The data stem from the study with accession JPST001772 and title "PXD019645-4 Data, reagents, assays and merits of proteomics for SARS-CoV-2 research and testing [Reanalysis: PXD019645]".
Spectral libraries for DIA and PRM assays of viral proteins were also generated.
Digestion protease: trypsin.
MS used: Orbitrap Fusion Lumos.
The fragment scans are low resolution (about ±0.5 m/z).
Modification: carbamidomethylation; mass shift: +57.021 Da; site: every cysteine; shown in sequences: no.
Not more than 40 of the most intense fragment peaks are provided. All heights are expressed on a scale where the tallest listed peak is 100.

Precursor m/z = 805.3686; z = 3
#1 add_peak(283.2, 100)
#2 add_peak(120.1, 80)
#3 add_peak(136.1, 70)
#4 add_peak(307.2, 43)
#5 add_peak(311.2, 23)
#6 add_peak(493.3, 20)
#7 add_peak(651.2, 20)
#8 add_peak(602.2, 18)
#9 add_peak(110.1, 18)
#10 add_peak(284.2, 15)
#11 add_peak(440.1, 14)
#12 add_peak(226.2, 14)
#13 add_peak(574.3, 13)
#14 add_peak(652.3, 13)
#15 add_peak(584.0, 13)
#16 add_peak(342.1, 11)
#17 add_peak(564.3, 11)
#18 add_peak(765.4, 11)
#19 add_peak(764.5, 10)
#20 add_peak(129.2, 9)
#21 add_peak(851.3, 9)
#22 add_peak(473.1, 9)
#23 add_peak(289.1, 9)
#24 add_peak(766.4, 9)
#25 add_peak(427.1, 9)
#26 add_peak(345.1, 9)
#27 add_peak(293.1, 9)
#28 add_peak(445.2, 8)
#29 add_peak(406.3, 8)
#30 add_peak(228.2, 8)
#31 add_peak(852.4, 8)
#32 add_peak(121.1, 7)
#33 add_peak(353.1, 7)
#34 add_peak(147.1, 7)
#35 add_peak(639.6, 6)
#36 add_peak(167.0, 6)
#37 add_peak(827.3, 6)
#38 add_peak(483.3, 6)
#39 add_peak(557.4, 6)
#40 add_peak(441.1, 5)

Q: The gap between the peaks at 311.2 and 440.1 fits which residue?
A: That is a gap of 128.9, so it matches glutamate (E) (residue mass 129.0).

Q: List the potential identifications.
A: FYEMFGHPQPGSANSLSASVCK [99%]

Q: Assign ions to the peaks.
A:
147.1: y1
307.2: y2
406.3: y3
493.3: y4
564.3: y5
651.2: y6
764.5: y7
851.3: y8
483.3: y9^2+
639.6: y13^2+
311.2: b2
440.1: b3
289.1: y2-H2O
293.1: b2-H2O
283.2: a2
110.1: immonium H
120.1: immonium F
136.1: immonium Y
441.1: b3 M+1

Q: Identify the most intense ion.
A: At m/z 283.2 the ion is a2, which denotes the first 2 residues (FY), charge 1+, minus CO.